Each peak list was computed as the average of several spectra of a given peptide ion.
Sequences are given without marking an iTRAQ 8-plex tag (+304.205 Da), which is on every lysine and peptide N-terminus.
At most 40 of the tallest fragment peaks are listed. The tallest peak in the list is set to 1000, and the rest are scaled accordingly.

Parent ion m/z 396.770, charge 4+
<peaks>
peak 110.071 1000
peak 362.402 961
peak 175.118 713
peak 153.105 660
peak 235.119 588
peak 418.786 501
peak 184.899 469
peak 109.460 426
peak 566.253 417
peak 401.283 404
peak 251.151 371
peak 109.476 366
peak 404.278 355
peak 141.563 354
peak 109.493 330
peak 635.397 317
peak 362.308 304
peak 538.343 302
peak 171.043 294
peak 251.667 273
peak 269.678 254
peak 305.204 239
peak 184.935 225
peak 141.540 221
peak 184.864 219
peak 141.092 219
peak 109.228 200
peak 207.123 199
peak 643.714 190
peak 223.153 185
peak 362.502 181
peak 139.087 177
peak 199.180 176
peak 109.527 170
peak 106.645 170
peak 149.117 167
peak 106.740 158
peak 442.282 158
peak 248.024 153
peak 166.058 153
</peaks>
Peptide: VKLPHLIR
How sure: very strong, 99%
Molecular formula: C60[13C]14H130N20[15N]2O15 | Explained intensity: 29% | Backbone bonds with an ion: 6 of 7 | Protein match: Phospho-2-dehydro-3-deoxyheptonate aldolase 1, chloroplastic (DHS1, P29976) | Organism: Arabidopsis thaliana | Residues whose order the peaks leave open: none
Ions assigned:
110.071 → imm H
175.118 → y1
269.678 → y4 2+
401.283 → y3
404.278 → b1
418.786 → b2 2+
538.343 → y4
635.397 → y5

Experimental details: The sample originates from Arabidopsis thaliana. The technique used to fragment the peptides was HCD.